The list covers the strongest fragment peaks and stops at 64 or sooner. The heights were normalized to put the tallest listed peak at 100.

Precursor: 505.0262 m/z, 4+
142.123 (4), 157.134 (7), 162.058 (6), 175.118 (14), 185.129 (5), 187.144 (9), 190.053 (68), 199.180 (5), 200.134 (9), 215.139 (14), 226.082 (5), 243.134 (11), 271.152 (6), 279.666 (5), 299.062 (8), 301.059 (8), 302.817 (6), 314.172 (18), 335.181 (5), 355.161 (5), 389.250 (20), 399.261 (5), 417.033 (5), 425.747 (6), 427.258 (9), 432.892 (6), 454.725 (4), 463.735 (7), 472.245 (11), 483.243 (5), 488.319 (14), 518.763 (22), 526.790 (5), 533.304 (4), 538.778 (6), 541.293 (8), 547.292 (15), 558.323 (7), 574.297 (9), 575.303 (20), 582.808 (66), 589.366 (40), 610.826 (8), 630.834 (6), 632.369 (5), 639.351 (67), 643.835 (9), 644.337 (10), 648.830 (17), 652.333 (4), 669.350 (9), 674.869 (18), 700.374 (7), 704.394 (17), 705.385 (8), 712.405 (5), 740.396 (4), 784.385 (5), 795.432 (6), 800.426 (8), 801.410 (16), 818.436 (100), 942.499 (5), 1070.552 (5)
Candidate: IEAINQAIANEYEVRRK (99%)
PTMs: none
Calculated mass: 2016.0752 Da
Precursor error: +0.2 ppm
Explained intensity: 33%
Taxon: Mus musculus
Order not shown by the fragments: I1-E2, N10-E11, Y12-K17
Fragment matches:
ion	m/z
a2	215.139
b2	243.134
b3	314.172
a4	399.261
y6^2	425.747
b4	427.258
y8-NH3^2	538.778
b5	541.293
y8^2	547.292
y9-NH3^2	574.297
y9^2	582.808
y10-NH3^2	630.834
y10^2	639.351
b6-NH3	652.333
b6	669.350
y11^2	674.869
b7	740.396

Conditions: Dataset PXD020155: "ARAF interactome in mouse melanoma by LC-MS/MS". Sample origin: Mus musculus. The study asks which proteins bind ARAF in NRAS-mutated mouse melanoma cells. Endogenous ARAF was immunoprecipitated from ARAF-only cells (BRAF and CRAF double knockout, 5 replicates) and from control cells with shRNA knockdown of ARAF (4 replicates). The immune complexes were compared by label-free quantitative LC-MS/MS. Experimental condition: strain: NRAS-mutated mouse melanoma cells; material: cultured melanoma cells; medium: HAM F-12 with 10% fetal bovine serum; extract: anti-ARAF immunoprecipitation, on-bead tryptic digest. The digest was prepared with trypsin. Run on Q Exactive HF-X, fragmented with HCD.